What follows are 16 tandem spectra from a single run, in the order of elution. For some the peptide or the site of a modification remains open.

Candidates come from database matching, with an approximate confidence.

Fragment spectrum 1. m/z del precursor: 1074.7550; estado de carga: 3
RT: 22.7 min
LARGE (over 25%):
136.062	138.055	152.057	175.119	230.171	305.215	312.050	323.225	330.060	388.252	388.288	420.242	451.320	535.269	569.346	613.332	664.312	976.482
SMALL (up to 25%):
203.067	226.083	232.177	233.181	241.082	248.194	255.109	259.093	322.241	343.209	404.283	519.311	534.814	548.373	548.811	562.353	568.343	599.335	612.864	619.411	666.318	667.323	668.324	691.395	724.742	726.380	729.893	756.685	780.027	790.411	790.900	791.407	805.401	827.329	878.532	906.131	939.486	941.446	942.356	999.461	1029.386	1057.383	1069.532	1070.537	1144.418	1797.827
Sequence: [TMTpro]-DDEK[TMTpro]EPEEGEDDRDS[Phospho]ANGEDDS[Phospho] isolated at M+1
Assignment confidence: 65%
Could also be: [TMTpro]-DDEK[TMTpro]EPEEGEDDRDS[Phospho]AN[Deamidated]GEDDS[Phospho], 20%
A deamidated peptide is hard to tell from a heavier isotope of the unmodified one.
Source protein: Heterogeneous nuclear ribonucleoproteins C1/C2 (Hnrnpc, Q9Z204)
Taxon: Mus musculus
Interpreted peaks (first sequence):
ion	m/z
b1	420.24
b2	535.27
b3	664.31
b4++	548.81
b5++	613.33
b7++	726.38
b8++	790.90
b11++	941.45
y2-H3PO4	203.07
intact tag	305.22
b8++ isotope	791.41

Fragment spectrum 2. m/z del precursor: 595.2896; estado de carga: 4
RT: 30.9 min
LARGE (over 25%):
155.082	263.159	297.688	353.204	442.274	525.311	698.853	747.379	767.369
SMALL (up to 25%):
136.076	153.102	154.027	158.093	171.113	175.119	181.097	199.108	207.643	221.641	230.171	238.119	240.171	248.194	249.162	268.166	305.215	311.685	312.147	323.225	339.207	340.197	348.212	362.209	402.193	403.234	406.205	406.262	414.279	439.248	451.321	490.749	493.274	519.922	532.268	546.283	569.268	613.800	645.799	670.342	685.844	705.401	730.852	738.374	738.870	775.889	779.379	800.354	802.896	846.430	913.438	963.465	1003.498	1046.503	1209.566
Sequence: [TMTpro]-HT[Phospho]PTPGIYM[Oxidation]GRPTYGSSR
Assignment confidence: 99%
Could also be: none close
Modified residues: a TMTpro tag on the N-terminus, phosphorylation on T2 and oxidation on M9
Precursor mass error: +3.5 ppm
Intensity explained: 60%
Source protein: Transformer-2 protein homolog beta (Tra2b, P62996)
Taxon: Mus musculus
Interpreted peaks:
ion	m/z
y1	175.12
y4	406.21
y5	569.27
y7	767.37
y9++	490.75
y11++	645.80
y13++	730.85
y14++	779.38
y14+++	519.92
b1	442.27
b1++	221.64
b2++	312.15
y1-NH3	158.09
y9-NH3	963.47
y11-CH4SO++	613.80
y13-CH4SO++	698.85
y14-CH4SO++	747.38
b2-H3PO4	525.31
b2-H3PO4++	263.16
b3-H3PO4++	311.69
b4-H3PO4++	362.21
b4-H2O++	402.19
b6-H3PO4++	439.25
a1	414.28
int(PGI)	268.17
Y immonium	136.08
intact tag	305.22

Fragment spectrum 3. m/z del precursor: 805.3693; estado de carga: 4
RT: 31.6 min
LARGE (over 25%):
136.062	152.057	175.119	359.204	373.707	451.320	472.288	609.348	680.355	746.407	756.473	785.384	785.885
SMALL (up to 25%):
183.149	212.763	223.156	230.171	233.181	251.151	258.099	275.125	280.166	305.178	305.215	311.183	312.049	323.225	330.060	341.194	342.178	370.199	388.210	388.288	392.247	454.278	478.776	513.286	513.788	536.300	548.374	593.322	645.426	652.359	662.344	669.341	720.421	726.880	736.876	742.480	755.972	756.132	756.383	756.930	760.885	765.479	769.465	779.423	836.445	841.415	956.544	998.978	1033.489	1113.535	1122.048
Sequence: [TMTpro]-SGSGSVGNGSSRYS[Phospho]PSQNS[Phospho]PIHHIPSR isolated at M+2
Assignment confidence: 70%
Could also be: [TMTpro]-SGSGSVGNGSS[Phospho]RYSPSQNS[Phospho]PIHHIPSR isolated at M+2, 5%; [TMTpro]-SGSGSVGNGS[Phospho]SRYSPSQNS[Phospho]PIHHIPSR isolated at M+2, 5%; [TMTpro]-SGSGSVGNGSSRYSPS[Phospho]QNS[Phospho]PIHHIPSR isolated at M+2, 5%
Positional isomers that this scan does not fully resolve.
Source protein: Bcl-2-associated transcription factor 1 (Bclaf1, Q8K019)
Taxon: Mus musculus
Interpreted peaks (first sequence):
ion	m/z
y1	175.12
y3	359.20
y4	472.29
y5	609.35
y5++	305.18
y6	746.41
y6++	373.71
y8	956.54
y8++	478.78
b1	392.25
b3	536.30
b4	593.32
b5	680.36
b6	779.42
b7	836.45
b12++	669.34
y3-H2O	341.19
y3-NH3	342.18
y4-H2O	454.28
y9-H3PO4++	513.29
b5-H2O	662.34
b14-H3PO4++	785.38
a5	652.36
int(IH-CO)	223.16
int(IH)	251.15
int(HH)	275.13
int(IHH)	388.21
intact tag	305.22
y9-H3PO4++ isotope	513.79
b14-H3PO4++ isotope	785.89

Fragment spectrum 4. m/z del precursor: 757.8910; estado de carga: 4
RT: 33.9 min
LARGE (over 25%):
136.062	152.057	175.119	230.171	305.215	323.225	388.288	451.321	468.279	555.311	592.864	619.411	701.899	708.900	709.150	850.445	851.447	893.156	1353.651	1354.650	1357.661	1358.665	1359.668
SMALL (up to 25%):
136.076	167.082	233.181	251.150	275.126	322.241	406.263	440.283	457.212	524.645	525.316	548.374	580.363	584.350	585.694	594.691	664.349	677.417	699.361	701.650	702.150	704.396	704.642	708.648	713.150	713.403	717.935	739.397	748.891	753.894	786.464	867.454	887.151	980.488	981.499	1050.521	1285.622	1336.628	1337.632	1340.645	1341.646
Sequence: [TMTpro]-YSPSQNS[Phospho]PIHHIPSRRS[Phospho]PAK[TMTpro] isolated at M+1
Assignment confidence: 70%
Could also be: [TMTpro]-YSPSQNS[Phospho]PIHHIPS[Phospho]RRSPAK[TMTpro] isolated at M+1, 15%
Positional isomers that this scan does not fully resolve.
Source protein: Bcl-2-associated transcription factor 1 (Bclaf1, Q8K019)
Taxon: Mus musculus
Interpreted peaks (first sequence):
ion	m/z
y1	451.32
y3	619.41
b1	468.28
b2	555.31
b4	739.40
b5	867.45
b6	981.50
y8-H3PO4++	592.86
y10-H3PO4++	717.94
y11-H3PO4++	786.46
b7-H3PO4	1050.52
b10-H3PO4++	699.36
a1	440.28
Y immonium	136.08
intact tag	305.22

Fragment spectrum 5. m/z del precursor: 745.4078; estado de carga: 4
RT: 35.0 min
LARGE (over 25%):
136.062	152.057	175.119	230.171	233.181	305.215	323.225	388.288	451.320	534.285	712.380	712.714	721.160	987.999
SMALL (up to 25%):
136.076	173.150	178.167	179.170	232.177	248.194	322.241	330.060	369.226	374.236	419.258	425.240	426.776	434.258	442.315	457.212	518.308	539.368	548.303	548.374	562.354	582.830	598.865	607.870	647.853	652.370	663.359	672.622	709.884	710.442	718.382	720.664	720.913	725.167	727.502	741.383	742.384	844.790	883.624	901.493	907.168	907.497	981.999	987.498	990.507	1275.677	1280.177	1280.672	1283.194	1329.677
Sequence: [TMTpro]-NEK[TMTpro]SEEEQS[Phospho]SASVK[TMTpro]K[TMTpro] isolated at M+2
Assignment confidence: 20%
Could also be: [TMTpro]-NEK[TMTpro]SEEEQSS[Phospho]ASVK[TMTpro]K[TMTpro] isolated at M+2, 15%; [TMTpro]-NEK[TMTpro]SEEEQSSAS[Phospho]VK[TMTpro]K[TMTpro] isolated at M+2, 10%
Positional isomers that this scan does not fully resolve.
Interpreted peaks (first sequence):
ion	m/z
y1	451.32
y2	883.62
y2++	442.32
b1	419.26
b2	548.30
b6++	663.36
intact tag	305.22

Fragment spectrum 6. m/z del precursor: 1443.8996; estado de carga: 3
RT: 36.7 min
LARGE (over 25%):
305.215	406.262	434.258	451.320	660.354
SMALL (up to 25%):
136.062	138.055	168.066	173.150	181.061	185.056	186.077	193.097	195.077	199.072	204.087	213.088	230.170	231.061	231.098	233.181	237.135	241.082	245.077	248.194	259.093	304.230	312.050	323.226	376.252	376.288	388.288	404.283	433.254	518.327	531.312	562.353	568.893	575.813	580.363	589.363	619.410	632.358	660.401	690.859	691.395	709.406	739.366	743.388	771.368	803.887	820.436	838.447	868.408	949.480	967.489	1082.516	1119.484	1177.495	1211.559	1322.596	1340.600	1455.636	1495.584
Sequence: [TMTpro]-EPEM[Oxidation]PGPREES[Phospho]EEEEEDDEDDDEEDEEEEK[TMTpro] isolated at M+1
Assignment confidence: 45%
Could also be: [TMTpro]-EPEMP[Oxidation]GPREES[Phospho]EEEEEDDEDDDEEDEEEEK[TMTpro] isolated at M+1, 45%
Positional isomers that this scan does not fully resolve.
Source protein: Protein DEK (Dek, Q7TNV0)
Taxon: Mus musculus
Interpreted peaks (first sequence):
ion	m/z
y1	451.32
y2	580.36
y3	709.41
y4	838.45
y5	967.49
y6	1082.52
y7	1211.56
y8	1340.60
y9	1455.64
b1	434.26
b2	531.31
b3	660.35
y2-H2O	562.35
y3-H2O	691.40
y4-H2O	820.44
y5-H2O	949.48
y8-H2O	1322.60
b4-CH4SO	743.39
b11-H3PO4++	771.37
a1	406.26
a3	632.36
int(DD)	231.06
int(EE-CO)	231.10
int(EE-H2O)	241.08
int(ED)	245.08
int(EE)	259.09
intact tag	305.22

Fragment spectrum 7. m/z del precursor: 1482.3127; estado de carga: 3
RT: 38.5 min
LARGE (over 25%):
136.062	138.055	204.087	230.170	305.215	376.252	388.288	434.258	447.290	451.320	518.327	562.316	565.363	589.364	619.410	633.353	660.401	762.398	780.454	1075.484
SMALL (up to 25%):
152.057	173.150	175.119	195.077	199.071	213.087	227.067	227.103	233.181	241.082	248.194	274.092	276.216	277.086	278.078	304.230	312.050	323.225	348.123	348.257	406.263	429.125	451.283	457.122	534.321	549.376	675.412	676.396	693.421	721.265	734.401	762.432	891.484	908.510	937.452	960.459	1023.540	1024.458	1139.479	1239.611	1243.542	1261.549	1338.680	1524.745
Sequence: [TMTpro]-EQAEM[Oxidation]DDADNS[Phospho]EK[TMTpro]S[Phospho]VNEENGEVSEDQSQNK[TMTpro] isolated at M+1
Assignment confidence: 70%
Could also be: [TMTpro]-EQAEM[Oxidation]DDADNS[Phospho]EK[TMTpro]S[Phospho]VNEEN[Deamidated]GEVSEDQSQNK[TMTpro], 20%
A deamidated peptide is hard to tell from a heavier isotope of the unmodified one.
Interpreted peaks (first sequence):
ion	m/z
y1	451.32
y2	565.36
y3	693.42
y4	780.45
y5	908.51
y6	1023.54
y8	1239.61
y9	1338.68
y11	1524.75
b1	434.26
b2	562.32
b3	633.35
b4	762.40
b6	1024.46
b7	1139.48
y3-H2O	675.41
y3-NH3	676.40
y5-NH3	891.48
b6-CH4SO	960.46
b7-CH4SO	1075.48
b9-CH4SO	1261.55
a1	406.26
a2	534.32
a4	734.40
int(AEM[Oxidation])	348.12
intact tag	305.22

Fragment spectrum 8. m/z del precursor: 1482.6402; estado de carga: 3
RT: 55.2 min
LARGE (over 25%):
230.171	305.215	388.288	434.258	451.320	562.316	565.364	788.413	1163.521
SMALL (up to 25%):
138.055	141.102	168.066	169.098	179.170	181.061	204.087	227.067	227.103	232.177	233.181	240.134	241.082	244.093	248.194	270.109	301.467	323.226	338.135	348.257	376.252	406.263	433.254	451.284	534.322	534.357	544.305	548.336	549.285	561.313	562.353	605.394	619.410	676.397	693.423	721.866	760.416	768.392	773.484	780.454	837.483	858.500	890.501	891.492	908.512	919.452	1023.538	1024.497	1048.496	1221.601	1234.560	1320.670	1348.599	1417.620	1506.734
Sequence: [TMTpro]-EQAEM[Oxidation]DDADNS[Phospho]EK[TMTpro]SVNEEN[Deamidated]GEVS[Phospho]EDQSQNK[TMTpro] isolated at M+1
Assignment confidence: 65%
Could also be: [TMTpro]-EQAEM[Oxidation]DDADN[Deamidated]S[Phospho]EK[TMTpro]SVNEENGEVS[Phospho]EDQSQNK[TMTpro] isolated at M+1, 10%; [TMTpro]-EQAEM[Oxidation]DDADNS[Phospho]EK[TMTpro]SVN[Deamidated]EENGEVS[Phospho]EDQSQNK[TMTpro] isolated at M+1, 10%
Interpreted peaks (first sequence):
ion	m/z
y1	451.32
y2	565.36
y3	693.42
y4	780.45
y5	908.51
y6	1023.54
b1	434.26
b2	562.32
y2-NH3	548.34
y3-NH3	676.40
y5-H2O	890.50
y5-NH3	891.49
y8-H3PO4	1221.60
y9-H3PO4	1320.67
y11-H3PO4	1506.73
b2-H2O	544.31
a1	406.26
a2	534.32
int(NE)	244.09
int(EK[TMTpro]-CO)	534.36
int(EK[TMTpro])	562.35
int(K[TMTpro]SV)	619.41
intact tag	305.22

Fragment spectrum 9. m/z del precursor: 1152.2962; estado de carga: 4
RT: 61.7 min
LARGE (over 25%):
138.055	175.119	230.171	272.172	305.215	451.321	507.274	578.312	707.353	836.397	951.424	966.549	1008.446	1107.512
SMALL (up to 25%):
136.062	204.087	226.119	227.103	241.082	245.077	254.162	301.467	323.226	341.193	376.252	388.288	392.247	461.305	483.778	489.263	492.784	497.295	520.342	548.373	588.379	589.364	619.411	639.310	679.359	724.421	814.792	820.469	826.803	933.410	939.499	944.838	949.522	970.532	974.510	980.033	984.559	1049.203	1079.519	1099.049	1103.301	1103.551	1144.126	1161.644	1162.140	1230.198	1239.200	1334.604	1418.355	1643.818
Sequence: [TMTpro]-SDAEEDGVTGS[Phospho]QDEEDSK[TMTpro]PK[TMTpro]AEEDEILNRS[Phospho]PR isolated at M+1
Assignment confidence: 70%
Could also be: [TMTpro]-SDAEEDGVT[Phospho]GSQDEEDSK[TMTpro]PK[TMTpro]AEEDEILNRS[Phospho]PR isolated at M+1, 25%
Positional isomers that this scan does not fully resolve.
Source protein: Calnexin (Canx, P35564)
Taxon: Mus musculus
Interpreted peaks (first sequence):
ion	m/z
y1	175.12
y2	272.17
b1	392.25
b2	507.27
b3	578.31
b4	707.35
b5	836.40
b6	951.42
b7	1008.45
b8	1107.51
y2-H2O	254.16
y3-H3PO4	341.19
y4-H3PO4	497.30
y6-H3PO4	724.42
y8-H3PO4	966.55
y8-H3PO4++	483.78
y14-H3PO4++	970.53
y16-H3PO4++	1230.20
b2-H2O	489.26
b6-H2O	933.41
b11-H3PO4	1334.60
a4	679.36
a8	1079.52
int(ED)	245.08
int(SK[TMTpro])	520.34
int(PK[TMTpro]AEED)	974.51
intact tag	305.22

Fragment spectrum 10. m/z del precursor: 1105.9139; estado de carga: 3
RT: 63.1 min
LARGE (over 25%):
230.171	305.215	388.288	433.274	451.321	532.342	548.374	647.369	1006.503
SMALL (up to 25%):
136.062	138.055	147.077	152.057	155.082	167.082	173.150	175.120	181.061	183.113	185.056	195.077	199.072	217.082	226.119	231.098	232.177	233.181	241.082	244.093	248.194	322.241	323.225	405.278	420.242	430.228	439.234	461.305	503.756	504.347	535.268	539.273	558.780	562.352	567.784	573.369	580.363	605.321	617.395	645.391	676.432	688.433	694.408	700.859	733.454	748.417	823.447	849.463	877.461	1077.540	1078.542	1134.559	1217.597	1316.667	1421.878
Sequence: [TMTpro]-QVDTEEAGM[Oxidation]VTAATASNVK[TMTpro]AS[Phospho]PK[TMTpro] isolated at M+2
Assignment confidence: 95%
Could also be: none close
Modified residues: a TMTpro tag on the N-terminus, oxidation on M9, a TMTpro tag on K19, phosphorylation on S21 and a TMTpro tag on K23
Intensity explained: 56%
Source protein: PC4 and SFRS1-interacting protein (Psip1, Q99JF8)
Taxon: Mus musculus
Interpreted peaks:
ion	m/z
y1	451.32
y2	548.37
b1	433.27
b2	532.34
b3	647.37
b4	748.42
b5	877.46
b6	1006.50
b7	1077.54
b8	1134.56
y3-H3PO4	617.40
y4-H3PO4	688.43
b9-CH4SO	1217.60
b10-CH4SO	1316.67
a1	405.28
a2	504.35
a5	849.46
int(DT-H2O)	199.07
int(DT)	217.08
int(TE)	231.10
int(SNVK[TMTpro])	733.45
intact tag	305.22
b7 isotope	1078.54

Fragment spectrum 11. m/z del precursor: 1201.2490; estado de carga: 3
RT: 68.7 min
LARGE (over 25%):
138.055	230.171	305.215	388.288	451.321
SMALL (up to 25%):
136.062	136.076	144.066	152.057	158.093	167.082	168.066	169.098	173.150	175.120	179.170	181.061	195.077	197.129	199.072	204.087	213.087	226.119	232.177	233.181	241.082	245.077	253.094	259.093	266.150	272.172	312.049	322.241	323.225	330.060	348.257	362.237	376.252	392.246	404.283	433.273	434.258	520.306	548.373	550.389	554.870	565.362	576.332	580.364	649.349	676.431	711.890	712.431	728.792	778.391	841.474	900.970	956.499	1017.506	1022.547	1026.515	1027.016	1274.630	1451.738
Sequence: [TMTpro]-SQEEPK[TMTpro]DTFEHDPSES[Phospho]IDEFNK[TMTpro] isolated at M+1
Assignment confidence: 45%
Could also be: [TMTpro]-SQEEPK[TMTpro]DTFEHDPS[Phospho]ESIDEFNK[TMTpro] isolated at M+1, 45%; [TMTpro]-SQEEPK[TMTpro]DT[Phospho]FEHDPSESIDEFNK[TMTpro] isolated at M+1, 5%
Positional isomers that this scan does not fully resolve.
Source protein: Bcl-2-associated transcription factor 1 (Bclaf1, Q8K019)
Taxon: Mus musculus
Interpreted peaks (first sequence):
ion	m/z
y1	451.32
y2	565.36
y3	712.43
y4	841.47
y5	956.50
b1	392.25
b2	520.31
b3	649.35
b4	778.39
b7++	711.89
b12++	1026.52
y10-H3PO4	1451.74
b12-H2O++	1017.51
int(PK[TMTpro]DTFE)	1022.55
intact tag	305.22
b12++ isotope	1027.02

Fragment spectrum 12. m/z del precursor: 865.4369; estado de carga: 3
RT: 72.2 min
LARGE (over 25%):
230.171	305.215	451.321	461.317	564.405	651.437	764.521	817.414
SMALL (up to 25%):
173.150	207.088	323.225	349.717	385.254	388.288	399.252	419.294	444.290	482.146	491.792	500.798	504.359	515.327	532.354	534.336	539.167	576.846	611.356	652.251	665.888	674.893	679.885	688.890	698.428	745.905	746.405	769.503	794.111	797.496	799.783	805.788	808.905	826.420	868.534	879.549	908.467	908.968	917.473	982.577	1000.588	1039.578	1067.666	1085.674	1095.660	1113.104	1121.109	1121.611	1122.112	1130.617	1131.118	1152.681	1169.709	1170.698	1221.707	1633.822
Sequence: [TMTpro]-RAPS[Phospho]VANIGS[Phospho]HC[Carbamidomethyl]DLSLK[TMTpro] isolated at M+1
Assignment confidence: 99%
Could also be: none close
Modified residues: a TMTpro tag on the N-terminus, phosphorylation on S4, phosphorylation on S10, carbamidomethylation on C12 and a TMTpro tag on K17
Intensity explained: 50%
Source protein: Filamin-A (Flna, Q8BTM8)
Taxon: Mus musculus
Interpreted peaks:
ion	m/z
y1	451.32
y2	564.41
y3	651.44
y4	764.52
y5	879.55
y6	1039.58
b1	461.32
b2	532.35
b2-NH3	515.33
b4-H3PO4	698.43
b4-H3PO4++	349.72
b5-H3PO4	797.50
b5-H3PO4++	399.25
b6-H3PO4	868.53
b7-H3PO4	982.58
b7-H3PO4++	491.79
b8-H3PO4	1095.66
b9-H3PO4	1152.68
b9-H3PO4++	576.85
a2	504.36
intact tag	305.22

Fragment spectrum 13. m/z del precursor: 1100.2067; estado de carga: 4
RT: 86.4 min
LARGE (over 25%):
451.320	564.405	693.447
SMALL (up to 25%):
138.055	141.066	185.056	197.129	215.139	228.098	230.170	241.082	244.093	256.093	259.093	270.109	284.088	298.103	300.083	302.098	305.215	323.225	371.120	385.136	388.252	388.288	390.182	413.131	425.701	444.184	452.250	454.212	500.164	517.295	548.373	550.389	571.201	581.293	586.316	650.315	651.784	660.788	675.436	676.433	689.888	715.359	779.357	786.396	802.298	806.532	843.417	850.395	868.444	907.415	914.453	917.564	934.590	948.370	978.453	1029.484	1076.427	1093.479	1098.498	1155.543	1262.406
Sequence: [TMTpro]-M[Oxidation]ES[Phospho]EAGADDS[Phospho]AEEGDLLDDDDNEDRGDDQLELK[TMTpro] isolated at M+2
Assignment confidence: 90%
Could also be: none close
Modified residues: a TMTpro tag on the N-terminus, oxidation on M1, phosphorylation on S3, phosphorylation on S10 and a TMTpro tag on K33
Intensity explained: 58%
Source protein: Heterogeneous nuclear ribonucleoproteins C1/C2 (Hnrnpc, Q9Z204)
Taxon: Mus musculus
Interpreted peaks:
ion	m/z
y1	451.32
y2	564.41
y3	693.45
y4	806.53
y5	934.59
y12++	868.44
y16++	1098.50
b1	452.25
b2	581.29
b5	948.37
b7	1076.43
y3-H2O	675.44
y5-NH3	917.56
b2-CH4SO	517.30
b3-H3PO4	650.32
b4-H3PO4	779.36
b5-H3PO4	850.40
b6-H3PO4	907.42
b7-H3PO4	978.45
b8-H3PO4	1093.48
int(EE-H2O)	241.08
int(NE)	244.09
int(EE)	259.09
int(ADD)	302.10
int(DRGD)	444.18
intact tag	305.22

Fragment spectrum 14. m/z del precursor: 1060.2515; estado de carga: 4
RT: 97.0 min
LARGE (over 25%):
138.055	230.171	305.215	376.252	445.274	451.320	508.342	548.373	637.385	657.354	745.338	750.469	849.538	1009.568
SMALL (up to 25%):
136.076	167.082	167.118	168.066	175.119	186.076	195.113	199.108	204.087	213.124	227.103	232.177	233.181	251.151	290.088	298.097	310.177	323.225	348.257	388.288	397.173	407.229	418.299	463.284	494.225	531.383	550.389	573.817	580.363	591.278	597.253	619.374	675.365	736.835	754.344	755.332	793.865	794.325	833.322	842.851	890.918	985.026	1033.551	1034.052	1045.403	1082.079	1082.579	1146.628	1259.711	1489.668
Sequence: [TMTpro]-AS[Phospho]PGS[Phospho]SSGGDRS[Phospho]PPPPPPPPPSDEALLHC[Carbamidomethyl]VLEGK[TMTpro]
Assignment confidence: 15%
Could also be: [TMTpro]-AS[Phospho]PGSS[Phospho]SGGDRS[Phospho]PPPPPPPPPSDEALLHC[Carbamidomethyl]VLEGK[TMTpro], 15%; [TMTpro]-AS[Phospho]PGSSS[Phospho]GGDRS[Phospho]PPPPPPPPPSDEALLHC[Carbamidomethyl]VLEGK[TMTpro], 15%; [TMTpro]-ASPGS[Phospho]S[Phospho]SGGDRS[Phospho]PPPPPPPPPSDEALLHC[Carbamidomethyl]VLEGK[TMTpro], 10%
Positional isomers that this scan does not fully resolve.
Interpreted peaks (first sequence):
ion	m/z
y1	451.32
y2	508.34
y3	637.39
y4	750.47
y5	849.54
y6	1009.57
y7	1146.63
y7++	573.82
y8	1259.71
y15++	985.03
y16++	1033.55
y17++	1082.08
b1	376.25
y3-H2O	619.37
b2-H3PO4	445.27
a1	348.26
int(PP-CO)	167.12
int(PP)	195.11
int(LH)	251.15
int(HC[Carbamidomethyl])	298.10
int(PPSD)	397.17
int(PPPSD)	494.23
int(PPPPSD)	591.28
int(PPSDEA)	597.25
intact tag	305.22
y16++ isotope	1034.05
y17++ isotope	1082.58

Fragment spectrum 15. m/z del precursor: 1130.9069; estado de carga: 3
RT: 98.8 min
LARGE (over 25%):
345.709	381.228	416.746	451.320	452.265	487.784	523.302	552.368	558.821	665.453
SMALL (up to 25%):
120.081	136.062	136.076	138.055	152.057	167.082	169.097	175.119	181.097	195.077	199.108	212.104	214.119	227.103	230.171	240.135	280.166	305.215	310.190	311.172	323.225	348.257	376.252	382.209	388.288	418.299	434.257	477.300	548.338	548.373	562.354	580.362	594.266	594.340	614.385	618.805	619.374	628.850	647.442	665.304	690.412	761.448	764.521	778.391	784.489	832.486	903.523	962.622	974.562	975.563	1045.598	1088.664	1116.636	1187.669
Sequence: [TMTpro]-ATAAAAAAAAAAS[Phospho]VASASSSSTAGS[Phospho]PTVLTK[TMTpro] isolated at M+2
Assignment confidence: 60%
Could also be: [TMTpro]-ATAAAAAAAAAASVASASSSS[Phospho]TAGS[Phospho]PTVLTK[TMTpro] isolated at M+2, 5%; [TMTpro]-ATAAAAAAAAAASVASASSSST[Phospho]AGS[Phospho]PTVLTK[TMTpro] isolated at M+2, 5%; [TMTpro]-ATAAAAAAAAAASVASASSS[Phospho]STAGS[Phospho]PTVLTK[TMTpro] isolated at M+2, 5%
Positional isomers that this scan does not fully resolve.
Interpreted peaks (first sequence):
ion	m/z
y1	451.32
y2	552.37
y3	665.45
y4	764.52
y6	962.62
b1	376.25
b2	477.30
b3	548.34
b4	619.37
b5	690.41
b6	761.45
b7	832.49
b8	903.52
b9	974.56
b10	1045.60
b11	1116.64
b12	1187.67
y3-H2O	647.44
y8-H3PO4	1088.66
a1	348.26
int(AAA)	214.12
intact tag	305.22
b9 isotope	975.56

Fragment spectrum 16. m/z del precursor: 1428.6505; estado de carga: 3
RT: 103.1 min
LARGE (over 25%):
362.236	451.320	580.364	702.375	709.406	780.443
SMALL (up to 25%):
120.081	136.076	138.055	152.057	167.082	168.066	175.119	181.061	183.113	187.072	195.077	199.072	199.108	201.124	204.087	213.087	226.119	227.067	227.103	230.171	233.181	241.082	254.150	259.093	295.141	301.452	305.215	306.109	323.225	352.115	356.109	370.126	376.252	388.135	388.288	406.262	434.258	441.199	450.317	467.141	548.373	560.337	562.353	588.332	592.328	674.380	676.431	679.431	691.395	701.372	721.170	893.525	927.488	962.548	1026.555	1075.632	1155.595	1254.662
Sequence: [TMTpro]-GPENPQVEVLS[Phospho]EEEGEEEEEEEDILS[Phospho]LAEEK[TMTpro] isolated at M+1
Assignment confidence: 99%
Could also be: none close
Modified residues: a TMTpro tag on the N-terminus, phosphorylation on S11, phosphorylation on S26 and a TMTpro tag on K31
Intensity explained: 71%
Source protein: Ubiquitin carboxyl-terminal hydrolase 34 (Usp34, Q6ZQ93)
Taxon: Mus musculus
Interpreted peaks:
ion	m/z
y1	451.32
y2	580.36
y3	709.41
y4	780.44
y5	893.53
b1	362.24
b3	588.33
b4	702.38
b6	927.49
b7	1026.56
b8	1155.60
b9	1254.66
y2-H2O	562.35
y3-H2O	691.40
y6-H3PO4	962.55
y7-H3PO4	1075.63
a3	560.34
a4	674.38
int(EG)	187.07
int(PE-CO)	199.11
int(PQ)	226.12
int(PE)	227.10
int(EE-H2O)	241.08
int(EE)	259.09
int(EEE-H2O)	370.13
int(EEE)	388.14
intact tag	305.22

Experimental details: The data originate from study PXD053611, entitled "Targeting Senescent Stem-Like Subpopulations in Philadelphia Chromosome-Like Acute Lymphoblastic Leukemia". Sample species: Mus musculus. The study looks for mechanisms of therapeutic escape in CRLF2-rearranged Ph-like acute lymphoblastic leukemia patient-derived xenografts treated in vivo with the JAK inhibitor ruxolitinib. Leukemia cells harvested at five treatment timepoints from two xenograft models were combined in one TMT16 phosphoproteomics pool. The pool was fractionated, and each run is one fraction. Recorded for this sample: run type: fraction series; material: leukemia cells from xenograft; health: CRLF2-rearranged Ph-like B-cell acute lymphoblastic leukemia; treatment: ruxolitinib in vivo; extract: TiO2 phosphopeptide enrichment; mixed channels: ruxolitinib 0, 3, 7, 28, 56 days in two xenograft models; fraction: 4. Cleavage enzyme: trypsin. Recorded with HCD fragmentation (instrument: Q Exactive HF).